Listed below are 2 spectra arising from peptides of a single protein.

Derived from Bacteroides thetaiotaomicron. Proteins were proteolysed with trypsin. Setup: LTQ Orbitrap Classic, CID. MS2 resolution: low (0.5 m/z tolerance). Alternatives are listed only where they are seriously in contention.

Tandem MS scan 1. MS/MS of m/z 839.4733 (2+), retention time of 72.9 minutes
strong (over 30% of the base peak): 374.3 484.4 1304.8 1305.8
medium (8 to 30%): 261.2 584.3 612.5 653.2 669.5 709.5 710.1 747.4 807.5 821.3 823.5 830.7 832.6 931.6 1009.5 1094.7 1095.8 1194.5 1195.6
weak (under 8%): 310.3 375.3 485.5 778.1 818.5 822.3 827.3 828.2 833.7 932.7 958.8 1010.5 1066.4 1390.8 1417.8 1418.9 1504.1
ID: M(ox)ILPIYVYGQPVLR 99%
Matched peaks:
261.2,b2
374.3,b3
375.3,b3 13C
484.4,y4
485.5,y4 13C
584.3,b5
612.5,y5
653.2,y11²⁺
669.5,y6
709.5,y12²⁺
747.4,b6
818.5,a7
830.7,prec-H2O²⁺
832.6,y7
833.7,y7 13C
931.6,y8
932.7,y8 13C
1009.5,b8
1010.5,b8 13C
1094.7,y9
1095.8,y9 13C
1304.8,y11
1305.8,y11 13C
1390.8,b12
1417.8,y12
1418.9,y12 13C
1504.1,b13

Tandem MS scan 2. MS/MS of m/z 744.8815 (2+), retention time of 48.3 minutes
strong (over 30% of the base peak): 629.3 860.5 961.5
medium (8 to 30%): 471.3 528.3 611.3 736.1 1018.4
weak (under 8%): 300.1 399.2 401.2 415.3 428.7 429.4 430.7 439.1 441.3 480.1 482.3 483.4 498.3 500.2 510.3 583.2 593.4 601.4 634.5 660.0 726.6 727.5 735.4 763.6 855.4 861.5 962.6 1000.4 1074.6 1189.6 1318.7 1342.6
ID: VAEDITPEYPNLK 99%
Matched peaks:
300.1,b3
415.3,b4
471.3,y4
500.2,a5
510.3,b5-H2O
528.3,b5
611.3,b6-H2O
629.3,b6
634.5,y5
660.0,y11²⁺
736.1,prec-H2O²⁺
855.4,b8
860.5,y7
861.5,y7 13C
961.5,y8
962.6,y8 13C
1000.4,b9-H2O
1018.4,b9
1074.6,y9
1189.6,y10
1342.6,b12

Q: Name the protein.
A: Peptide deformylase (def, Q8AAP4).

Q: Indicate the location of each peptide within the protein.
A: MILPIYVYGQPVLR (1-14), VAEDITPEYPNLK (16-28).

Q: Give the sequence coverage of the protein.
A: That is 27 of 184 residues, so 15%.